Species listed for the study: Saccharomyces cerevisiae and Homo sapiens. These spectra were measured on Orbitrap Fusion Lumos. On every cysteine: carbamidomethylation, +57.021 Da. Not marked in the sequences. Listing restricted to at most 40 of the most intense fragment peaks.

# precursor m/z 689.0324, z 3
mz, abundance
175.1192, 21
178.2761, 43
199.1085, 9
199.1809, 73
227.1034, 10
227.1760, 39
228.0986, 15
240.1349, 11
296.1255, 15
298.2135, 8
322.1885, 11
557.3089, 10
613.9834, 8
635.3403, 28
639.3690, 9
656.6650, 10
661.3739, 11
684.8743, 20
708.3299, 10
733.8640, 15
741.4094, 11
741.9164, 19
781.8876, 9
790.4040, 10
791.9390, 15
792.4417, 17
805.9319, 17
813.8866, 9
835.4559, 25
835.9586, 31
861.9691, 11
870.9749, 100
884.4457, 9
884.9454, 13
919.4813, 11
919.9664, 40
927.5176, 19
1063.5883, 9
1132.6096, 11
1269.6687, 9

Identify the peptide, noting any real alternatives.
LLASTLVHS[Phospho]VKKEQEFR, probability 0.99

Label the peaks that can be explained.
  870.9749 y15-H3PO4^2
  199.1809 a2
  919.9664 y15^2
  227.1760 b2
  835.9586 y14-H3PO4^2 M+1
  635.3403 y10-H3PO4^2
  835.4559 y14-H3PO4^2
  175.1192 y1
  684.8743 y11-H3PO4^2
  927.5176 y16-H3PO4^2
  792.4417 y13-H3PO4^2 M+1
  791.9390 y13-H3PO4^2
  733.8640 y11^2
  884.9454 y14^2 M+1
  1132.6096 y9-H3PO4
  322.1885 y2
  708.3299 y5
  790.4040 y12^2
  781.8876 y12-NH3^2
  1269.6687 y10-H3PO4
  1063.5883 y8
  884.4457 y14^2
  298.2135 b3

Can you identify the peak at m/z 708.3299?
The peak at m/z 708.3299 is y5: the last 5 residues (EQEFR), charge 1+.

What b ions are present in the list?
b2 and b3.